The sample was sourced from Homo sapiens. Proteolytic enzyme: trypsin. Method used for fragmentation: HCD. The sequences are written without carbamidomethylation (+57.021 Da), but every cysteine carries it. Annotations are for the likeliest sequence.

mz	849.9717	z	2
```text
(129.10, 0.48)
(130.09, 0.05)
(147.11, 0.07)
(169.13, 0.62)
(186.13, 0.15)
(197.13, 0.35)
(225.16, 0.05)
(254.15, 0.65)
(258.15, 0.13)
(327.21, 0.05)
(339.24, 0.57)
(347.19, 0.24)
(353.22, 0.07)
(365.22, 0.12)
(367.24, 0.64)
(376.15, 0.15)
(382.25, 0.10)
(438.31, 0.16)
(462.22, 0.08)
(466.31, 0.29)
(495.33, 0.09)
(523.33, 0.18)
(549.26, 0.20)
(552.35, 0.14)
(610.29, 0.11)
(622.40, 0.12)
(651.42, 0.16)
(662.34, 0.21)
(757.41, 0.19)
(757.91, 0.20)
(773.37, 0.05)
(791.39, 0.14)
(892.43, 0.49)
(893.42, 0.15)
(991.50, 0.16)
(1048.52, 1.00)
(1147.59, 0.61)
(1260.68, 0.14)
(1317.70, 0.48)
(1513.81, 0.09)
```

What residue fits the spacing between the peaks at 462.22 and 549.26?
Subtraction gives 87.04, which matches the residue mass of serine (S) (87.03).

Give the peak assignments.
{"y1 +K": 147.11, "y3 +AQ(deam)": 347.19, "y4 +D": 462.22, "y5 +S": 549.26, "y6 +L": 662.34, "y7 +E": 791.39, "y8 +T": 892.43, "y9 +V": 991.50, "y10 +G": 1048.52, "y11 +V": 1147.59, "y12 +L": 1260.68, "y13 +G": 1317.70, "y15(2+) +PV": 757.41, "b2 +GK": 186.13, "b4 +PV": 382.25, "b6 +GL": 552.35, "b7 +V": 651.42, "y1-H2O": 129.10, "y1-NH3": 130.09, "y2-H2O": 258.15, "y7-H2O": 773.37, "b4-NH3": 365.22, "int. PV-CO": 169.13, "int. PV": 197.13, "int. PVG": 254.15, "int. GLVG": 327.21, "int. PVGL": 367.24, "int. PVGLV": 466.31, "int. PVGLVG": 523.33, "y15(2+) 13C": 757.91}

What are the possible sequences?
GKPVGLVGVTELSDAQ(deam)K (0.99)

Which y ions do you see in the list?
y1, y3, y4, y5, y6, y7, y8, y9, y10, y11, y12, y13 and y15.

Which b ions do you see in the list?
b2, b4, b6 and b7.

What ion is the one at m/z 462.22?
The identity of the m/z 462.22 peak is y4: the last 4 residues (DAQK), charge 1+.